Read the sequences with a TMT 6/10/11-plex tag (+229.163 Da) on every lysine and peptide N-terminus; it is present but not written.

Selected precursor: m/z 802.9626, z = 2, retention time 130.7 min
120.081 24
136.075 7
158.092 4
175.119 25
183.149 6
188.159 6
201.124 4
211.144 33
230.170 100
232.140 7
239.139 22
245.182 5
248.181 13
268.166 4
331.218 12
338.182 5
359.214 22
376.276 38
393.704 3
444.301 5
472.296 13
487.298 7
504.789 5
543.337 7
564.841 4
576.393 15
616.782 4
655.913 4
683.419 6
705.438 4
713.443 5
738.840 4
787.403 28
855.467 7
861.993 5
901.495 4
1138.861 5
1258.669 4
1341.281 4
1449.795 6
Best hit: ELAEDIESLK 99%
Error: +2.0 ppm
Explained intensity: 50%
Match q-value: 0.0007
Marked peaks: 376.276 y1+ | 576.393 y3+ | 705.438 y4+ | 359.214 b1+ | 472.296 b2+ | 543.337 b3+ | 787.403 b5+ | 331.218 a1+ | 444.301 a2+ | 230.170 whole tag

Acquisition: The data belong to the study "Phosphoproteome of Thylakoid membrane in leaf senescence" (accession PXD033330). This one is from Arabidopsis thaliana. Sample conditions: material: leaf thylakoid membrane; extract: phosphopeptides (Fe3+-NTA IMAC enrichment); fraction: 03. Proteolytic enzyme: trypsin. The instrument was Q Exactive.